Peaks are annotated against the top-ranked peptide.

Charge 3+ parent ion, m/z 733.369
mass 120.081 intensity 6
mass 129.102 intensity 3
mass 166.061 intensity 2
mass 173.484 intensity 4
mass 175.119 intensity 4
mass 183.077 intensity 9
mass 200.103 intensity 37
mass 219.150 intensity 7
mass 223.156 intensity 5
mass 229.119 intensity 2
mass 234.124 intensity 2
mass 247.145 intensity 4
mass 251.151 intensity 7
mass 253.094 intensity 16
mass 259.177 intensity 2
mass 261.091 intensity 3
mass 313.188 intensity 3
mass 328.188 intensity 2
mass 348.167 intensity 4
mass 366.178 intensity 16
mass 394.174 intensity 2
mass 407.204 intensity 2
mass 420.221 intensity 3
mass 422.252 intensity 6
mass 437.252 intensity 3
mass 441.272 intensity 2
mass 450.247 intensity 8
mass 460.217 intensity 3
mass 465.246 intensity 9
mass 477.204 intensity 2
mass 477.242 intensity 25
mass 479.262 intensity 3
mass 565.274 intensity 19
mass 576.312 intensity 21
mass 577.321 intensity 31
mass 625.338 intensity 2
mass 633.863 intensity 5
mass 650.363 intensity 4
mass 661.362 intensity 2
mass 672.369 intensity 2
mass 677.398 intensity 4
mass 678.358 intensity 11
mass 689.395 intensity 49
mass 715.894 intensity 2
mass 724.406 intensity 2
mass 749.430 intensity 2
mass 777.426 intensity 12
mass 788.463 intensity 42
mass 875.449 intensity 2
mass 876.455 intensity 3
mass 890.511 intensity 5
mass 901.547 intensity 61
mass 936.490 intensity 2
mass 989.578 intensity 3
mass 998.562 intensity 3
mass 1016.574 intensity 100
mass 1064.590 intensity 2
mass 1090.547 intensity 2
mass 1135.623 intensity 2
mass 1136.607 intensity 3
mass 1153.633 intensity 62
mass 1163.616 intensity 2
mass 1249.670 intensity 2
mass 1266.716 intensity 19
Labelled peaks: 661.36: y(7); 936.49: y(9) +FQ; 1064.59: y(10) +K; 1249.67: y(12) +GQ; 625.34: y(12)(2+); 247.15: b(2) +FV; 129.10: y(1)-18; 219.15: a(2); 120.08: imm(F)
Best match: FVMEVEVDGQKFQGAGSNKK - 0.90
PTMs: none
Formula: C96H152N26O31S
Bond coverage: 5 of 19
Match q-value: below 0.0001
Protein match: Interleukin enhancer-binding factor 3 (ILF3, Q12906)
Residues: 555-574

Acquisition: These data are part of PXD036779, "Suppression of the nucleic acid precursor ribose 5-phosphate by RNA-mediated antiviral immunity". Sample organism: Homo sapiens. The study asks how the antiviral kinase PKR changes host glucose metabolism, and proposes that it phosphorylates and inhibits ribose 5-phosphate isomerase A (RPIA). In this proteomics part, split-Venus-tagged RPIA was co-expressed in PKR-suppressed HEK293 cells with either wild-type PKR or kinase-dead PKR (K296R). Complexes were captured by GFP-Trap to map phosphorylated residues. Experimental condition: strain: HEK293 (PKR suppressed); material: cells; time: 48 h after transfection; extract: GFP-Trap pull-down, tryptic digest. Enzyme: trypsin. What were the spectra measured on? Orbitrap Fusion.